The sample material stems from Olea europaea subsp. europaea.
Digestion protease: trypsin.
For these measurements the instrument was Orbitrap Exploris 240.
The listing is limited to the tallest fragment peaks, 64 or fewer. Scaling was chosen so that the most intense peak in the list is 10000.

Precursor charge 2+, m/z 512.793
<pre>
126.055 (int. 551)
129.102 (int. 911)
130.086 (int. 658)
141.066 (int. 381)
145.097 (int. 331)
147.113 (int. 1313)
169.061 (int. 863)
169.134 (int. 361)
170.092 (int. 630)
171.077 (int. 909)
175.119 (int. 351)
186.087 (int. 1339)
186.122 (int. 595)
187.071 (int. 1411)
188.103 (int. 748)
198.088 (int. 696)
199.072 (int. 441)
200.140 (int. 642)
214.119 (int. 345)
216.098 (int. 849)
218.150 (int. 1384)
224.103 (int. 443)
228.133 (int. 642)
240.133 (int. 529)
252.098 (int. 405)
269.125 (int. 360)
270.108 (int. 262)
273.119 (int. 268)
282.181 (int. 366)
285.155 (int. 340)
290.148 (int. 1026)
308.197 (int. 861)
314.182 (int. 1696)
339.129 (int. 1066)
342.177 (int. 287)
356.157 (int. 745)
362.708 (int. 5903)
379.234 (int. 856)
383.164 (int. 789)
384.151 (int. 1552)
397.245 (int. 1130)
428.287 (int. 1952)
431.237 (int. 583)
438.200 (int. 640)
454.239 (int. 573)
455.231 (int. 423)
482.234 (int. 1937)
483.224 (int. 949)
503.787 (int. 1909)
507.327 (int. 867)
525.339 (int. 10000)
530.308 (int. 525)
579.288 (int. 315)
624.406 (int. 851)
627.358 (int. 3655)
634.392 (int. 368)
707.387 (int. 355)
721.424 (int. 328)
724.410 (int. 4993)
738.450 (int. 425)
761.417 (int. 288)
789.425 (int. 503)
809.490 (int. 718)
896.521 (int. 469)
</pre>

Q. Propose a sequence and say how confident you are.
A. QSANVPPLAK - high

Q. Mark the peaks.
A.
- y1, 147.113
- y2, 218.150
- y4, 428.287
- y5, 525.339
- y6, 624.406
- y7, 738.450
- y8, 809.490
- y9, 896.521
- b2, 216.098
- y1-H2O, 129.102
- y1-NH3, 130.086
- y2-H2O, 200.140
- y7-NH3, 721.424
- b2-H2O, 198.088
- b2-NH3, 199.072
- b3-H2O, 269.125
- b3-NH3, 270.108
- b4-H2O, 383.164
- b4-NH3, 384.151
- b5-H2O, 482.234
- b5-NH3, 483.224
- b6-H2O, 579.288
- b8-H2O, 789.425
- a2, 188.103
- precursor-H2O++, 503.787
- internal AN, 186.087
- internal NV-CO, 186.122
- internal NV, 214.119
- internal SAN, 273.119
- internal PLA, 282.181
- internal ANV, 285.155
- internal PPL, 308.197
- internal PPLA, 379.234

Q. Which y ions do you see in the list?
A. y1, y2, y4, y5, y6, y7, y8 and y9.